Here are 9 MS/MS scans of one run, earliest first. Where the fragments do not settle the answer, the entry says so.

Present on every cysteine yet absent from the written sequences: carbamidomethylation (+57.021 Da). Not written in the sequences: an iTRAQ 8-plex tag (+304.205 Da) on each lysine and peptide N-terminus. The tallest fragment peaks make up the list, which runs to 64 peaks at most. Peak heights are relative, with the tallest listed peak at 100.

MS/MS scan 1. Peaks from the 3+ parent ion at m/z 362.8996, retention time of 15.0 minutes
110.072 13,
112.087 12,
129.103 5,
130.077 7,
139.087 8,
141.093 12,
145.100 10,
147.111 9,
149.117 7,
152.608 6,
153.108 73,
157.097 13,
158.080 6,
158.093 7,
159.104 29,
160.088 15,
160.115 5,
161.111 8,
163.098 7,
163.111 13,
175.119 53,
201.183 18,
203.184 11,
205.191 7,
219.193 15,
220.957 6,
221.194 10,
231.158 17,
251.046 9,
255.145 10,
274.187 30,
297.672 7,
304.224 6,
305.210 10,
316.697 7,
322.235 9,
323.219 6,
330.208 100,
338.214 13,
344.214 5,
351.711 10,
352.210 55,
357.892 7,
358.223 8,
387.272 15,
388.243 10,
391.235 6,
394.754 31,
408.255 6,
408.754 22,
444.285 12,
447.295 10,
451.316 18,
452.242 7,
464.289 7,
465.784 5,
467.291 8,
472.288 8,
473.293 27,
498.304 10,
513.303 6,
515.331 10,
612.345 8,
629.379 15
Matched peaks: none
ID: not identified
Measured neutral mass: 1085.677 Da

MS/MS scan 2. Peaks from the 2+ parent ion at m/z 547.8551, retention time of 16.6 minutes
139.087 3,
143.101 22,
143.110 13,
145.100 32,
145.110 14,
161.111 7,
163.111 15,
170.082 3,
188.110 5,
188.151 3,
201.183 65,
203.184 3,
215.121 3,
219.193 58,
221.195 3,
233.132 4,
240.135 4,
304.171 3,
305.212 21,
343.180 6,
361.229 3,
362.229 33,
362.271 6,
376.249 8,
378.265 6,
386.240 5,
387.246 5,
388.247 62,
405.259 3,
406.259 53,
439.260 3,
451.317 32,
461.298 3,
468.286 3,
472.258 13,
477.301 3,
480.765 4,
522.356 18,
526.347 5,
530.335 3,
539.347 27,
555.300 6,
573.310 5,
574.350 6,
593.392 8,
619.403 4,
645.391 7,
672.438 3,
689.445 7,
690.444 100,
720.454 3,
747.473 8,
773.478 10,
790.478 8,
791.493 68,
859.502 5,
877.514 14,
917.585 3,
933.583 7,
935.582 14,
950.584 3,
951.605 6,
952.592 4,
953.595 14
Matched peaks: none
ID: no reliable match
Measured neutral mass: 1093.696 Da

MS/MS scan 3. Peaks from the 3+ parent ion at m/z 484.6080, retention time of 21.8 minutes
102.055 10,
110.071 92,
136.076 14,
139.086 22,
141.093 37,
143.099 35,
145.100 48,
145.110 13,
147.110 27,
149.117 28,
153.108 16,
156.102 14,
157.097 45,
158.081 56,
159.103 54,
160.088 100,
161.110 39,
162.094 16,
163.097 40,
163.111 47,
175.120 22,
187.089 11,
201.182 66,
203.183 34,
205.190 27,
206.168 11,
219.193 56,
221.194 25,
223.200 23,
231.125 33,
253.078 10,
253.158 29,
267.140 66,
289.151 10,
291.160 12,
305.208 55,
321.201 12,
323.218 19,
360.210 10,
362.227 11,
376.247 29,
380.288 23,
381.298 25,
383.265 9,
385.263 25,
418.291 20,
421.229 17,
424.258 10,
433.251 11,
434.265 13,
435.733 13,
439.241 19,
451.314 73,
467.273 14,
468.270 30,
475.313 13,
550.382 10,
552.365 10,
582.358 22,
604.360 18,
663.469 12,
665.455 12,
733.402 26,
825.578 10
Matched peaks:
m/z 451.314: y1 +K
m/z 582.358: y2 +M
m/z 360.210: y3 2+ +H
m/z 376.247: b1 +A
m/z 475.313: b2 +V
m/z 604.360: b3 +E
m/z 733.402: b4 +E
m/z 435.733: b5 2+ +H
m/z 102.055: imm(E)
m/z 110.071: imm(H)
m/z 305.208: intact tag
ID: AVEEHMK
Assignment confidence: probable, 85%
Lower-ranked matches: none
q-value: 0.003
Measured neutral mass: 1450.802 Da

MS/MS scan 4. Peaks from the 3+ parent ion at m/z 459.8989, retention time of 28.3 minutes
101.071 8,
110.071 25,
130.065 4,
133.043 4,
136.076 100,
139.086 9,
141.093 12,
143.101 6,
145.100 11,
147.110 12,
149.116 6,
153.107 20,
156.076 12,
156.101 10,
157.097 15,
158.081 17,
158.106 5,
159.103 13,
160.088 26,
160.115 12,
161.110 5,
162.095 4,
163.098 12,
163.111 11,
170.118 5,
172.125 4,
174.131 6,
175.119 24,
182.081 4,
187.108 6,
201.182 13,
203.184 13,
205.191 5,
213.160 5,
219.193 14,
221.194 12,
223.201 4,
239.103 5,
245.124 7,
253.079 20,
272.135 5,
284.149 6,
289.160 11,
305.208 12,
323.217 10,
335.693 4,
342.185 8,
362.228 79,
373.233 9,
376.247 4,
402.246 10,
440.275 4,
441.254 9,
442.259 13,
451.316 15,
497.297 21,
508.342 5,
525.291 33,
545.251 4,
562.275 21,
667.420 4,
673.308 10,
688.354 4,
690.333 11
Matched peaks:
m/z 175.119: y1 +R
m/z 289.160: y2 +N
m/z 402.246: y3 +L
m/z 562.275: y4 +C
m/z 690.333: y5 +Q
m/z 362.228: b1 +G
m/z 525.291: b2 +Y
m/z 688.354: b3 +Y
m/z 272.135: y2-NH3
m/z 545.251: y4-NH3
m/z 673.308: y5-NH3
m/z 497.297: a2
m/z 101.071: imm(Q)
m/z 133.043: imm(C(cam))
m/z 136.076: imm(Y)
ID: GYYQCLNR
Assignment confidence: probable, 95%
Lower-ranked matches: none
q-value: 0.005
Protein's organism: Penaeus vannamei
Measured neutral mass: 1376.675 Da

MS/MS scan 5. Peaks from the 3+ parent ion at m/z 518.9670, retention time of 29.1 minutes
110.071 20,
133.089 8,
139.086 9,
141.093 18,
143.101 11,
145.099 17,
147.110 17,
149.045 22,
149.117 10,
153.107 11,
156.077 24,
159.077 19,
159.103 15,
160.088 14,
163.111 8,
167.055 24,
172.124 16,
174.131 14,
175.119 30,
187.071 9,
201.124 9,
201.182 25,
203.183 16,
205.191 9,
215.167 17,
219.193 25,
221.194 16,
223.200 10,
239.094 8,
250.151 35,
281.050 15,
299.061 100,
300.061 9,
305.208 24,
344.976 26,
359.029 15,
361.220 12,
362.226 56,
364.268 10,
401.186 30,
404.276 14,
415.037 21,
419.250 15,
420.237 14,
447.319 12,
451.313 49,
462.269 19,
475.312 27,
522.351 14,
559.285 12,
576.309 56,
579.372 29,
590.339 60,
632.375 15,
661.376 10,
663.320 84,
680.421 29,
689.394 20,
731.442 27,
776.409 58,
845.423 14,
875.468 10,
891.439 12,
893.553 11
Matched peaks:
m/z 451.313: y1 +K
m/z 522.351: y2 +A
m/z 579.372: y3 +G
m/z 680.421: y4 +T
m/z 420.237: b1 +D
m/z 663.320: b4 +GAD
m/z 776.409: b5 +L
m/z 875.468: b6 +V
m/z 305.208: intact tag
ID: DGADLVTGAK
Assignment confidence: probable, 95%
Lower-ranked matches: none
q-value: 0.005
Protein's organism: Penaeus vannamei
Measured neutral mass: 1553.879 Da

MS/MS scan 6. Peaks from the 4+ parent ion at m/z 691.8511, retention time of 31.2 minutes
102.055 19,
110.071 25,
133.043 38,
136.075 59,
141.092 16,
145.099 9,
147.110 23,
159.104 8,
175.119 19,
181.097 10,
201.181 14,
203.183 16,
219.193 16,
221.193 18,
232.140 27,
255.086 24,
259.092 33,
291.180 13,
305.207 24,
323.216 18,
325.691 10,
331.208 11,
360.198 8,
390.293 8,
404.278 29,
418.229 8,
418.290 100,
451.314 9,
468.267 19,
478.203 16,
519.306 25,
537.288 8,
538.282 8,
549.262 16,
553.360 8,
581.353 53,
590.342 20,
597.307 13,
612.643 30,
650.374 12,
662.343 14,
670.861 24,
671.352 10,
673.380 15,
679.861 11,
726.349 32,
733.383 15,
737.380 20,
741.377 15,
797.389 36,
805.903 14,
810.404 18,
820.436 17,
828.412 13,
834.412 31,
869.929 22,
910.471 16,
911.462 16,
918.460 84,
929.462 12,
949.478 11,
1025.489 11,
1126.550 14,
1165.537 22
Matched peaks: none
ID: unassigned
Measured neutral mass: 2763.375 Da

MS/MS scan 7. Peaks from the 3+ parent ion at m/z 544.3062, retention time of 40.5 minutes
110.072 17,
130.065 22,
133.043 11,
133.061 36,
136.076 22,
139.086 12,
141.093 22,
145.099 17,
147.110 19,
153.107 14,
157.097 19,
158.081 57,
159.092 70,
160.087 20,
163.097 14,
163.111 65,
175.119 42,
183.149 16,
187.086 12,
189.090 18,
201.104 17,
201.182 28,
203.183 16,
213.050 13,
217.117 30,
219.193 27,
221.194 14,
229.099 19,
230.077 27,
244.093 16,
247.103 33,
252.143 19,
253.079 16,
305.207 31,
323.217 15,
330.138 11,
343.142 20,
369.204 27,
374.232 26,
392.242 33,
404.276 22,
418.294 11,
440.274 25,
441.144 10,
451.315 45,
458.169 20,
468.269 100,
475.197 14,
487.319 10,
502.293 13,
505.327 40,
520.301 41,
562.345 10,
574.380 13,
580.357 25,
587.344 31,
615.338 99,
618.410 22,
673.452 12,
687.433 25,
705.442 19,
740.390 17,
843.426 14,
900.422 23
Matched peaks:
m/z 451.315: y1 +K
m/z 580.357: y2 +E
m/z 740.390: y3 +C
m/z 392.242: b1 +S
m/z 505.327: b2 +I
m/z 618.410: b3 +I
m/z 705.442: b4 +S
m/z 562.345: y2-H2O
m/z 487.319: b2-H2O
m/z 687.433: b4-H2O
m/z 133.043: imm(C(cam))
m/z 159.092: imm(W)
ID: SIISWCEK
Assignment confidence: confident, 98%
Lower-ranked matches: none
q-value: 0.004
Protein's organism: Penaeus vannamei
Measured neutral mass: 1629.897 Da

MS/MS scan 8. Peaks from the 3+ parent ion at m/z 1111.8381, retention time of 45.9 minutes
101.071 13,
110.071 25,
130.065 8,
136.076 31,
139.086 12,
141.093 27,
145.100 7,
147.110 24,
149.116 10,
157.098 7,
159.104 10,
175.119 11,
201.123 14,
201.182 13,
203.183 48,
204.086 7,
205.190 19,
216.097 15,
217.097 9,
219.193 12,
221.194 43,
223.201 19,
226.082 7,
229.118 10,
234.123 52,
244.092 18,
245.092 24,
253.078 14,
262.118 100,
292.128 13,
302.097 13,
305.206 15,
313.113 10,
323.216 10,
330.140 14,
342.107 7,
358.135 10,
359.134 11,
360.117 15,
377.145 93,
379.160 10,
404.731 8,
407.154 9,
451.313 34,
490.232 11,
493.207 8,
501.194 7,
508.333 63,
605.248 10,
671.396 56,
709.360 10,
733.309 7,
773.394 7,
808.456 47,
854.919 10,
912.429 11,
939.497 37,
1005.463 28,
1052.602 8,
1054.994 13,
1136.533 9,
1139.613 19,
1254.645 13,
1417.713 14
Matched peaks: none
ID: none found
Measured neutral mass: 3332.492 Da

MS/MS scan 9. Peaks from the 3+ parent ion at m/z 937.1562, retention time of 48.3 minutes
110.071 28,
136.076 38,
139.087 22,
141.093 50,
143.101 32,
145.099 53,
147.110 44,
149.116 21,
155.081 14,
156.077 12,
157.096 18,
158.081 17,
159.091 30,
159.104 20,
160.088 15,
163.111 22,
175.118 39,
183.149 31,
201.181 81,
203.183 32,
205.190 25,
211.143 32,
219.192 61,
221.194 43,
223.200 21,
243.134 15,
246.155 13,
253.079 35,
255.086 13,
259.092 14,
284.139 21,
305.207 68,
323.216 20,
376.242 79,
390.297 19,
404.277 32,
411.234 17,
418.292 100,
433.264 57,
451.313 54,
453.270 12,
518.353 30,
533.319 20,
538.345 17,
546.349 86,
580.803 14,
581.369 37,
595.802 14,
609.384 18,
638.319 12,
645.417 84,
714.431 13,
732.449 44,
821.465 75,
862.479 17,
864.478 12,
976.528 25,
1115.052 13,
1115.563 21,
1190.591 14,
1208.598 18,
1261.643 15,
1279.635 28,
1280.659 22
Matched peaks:
m/z 175.118: y1 +R
m/z 580.803: y6 2+
m/z 638.319: y7 2+ +D
m/z 1115.052: y15 2+
m/z 418.292: b1 +I
m/z 581.369: b2 +Y
m/z 864.478: b4 +PW
m/z 390.297: a1
m/z 136.076: imm(Y)
m/z 159.091: imm(W)
m/z 1115.563: y15 2+ iso1
ID: IYPWINSQIDDTKYCER
Assignment confidence: possible, 60%
Lower-ranked matches: none
Measured neutral mass: 2808.447 Da

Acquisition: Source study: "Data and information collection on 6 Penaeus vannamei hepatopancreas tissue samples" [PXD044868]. Species sampled: Penaeus vannamei. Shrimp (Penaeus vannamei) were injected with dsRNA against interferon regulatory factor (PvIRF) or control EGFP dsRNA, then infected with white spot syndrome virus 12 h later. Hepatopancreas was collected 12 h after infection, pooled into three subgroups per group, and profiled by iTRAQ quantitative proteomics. Recorded for this sample: material: hepatopancreas; treatment: white spot syndrome virus infection; time: 12 h post infection. The proteins underwent trypsin digestion. Run on Q Exactive HF.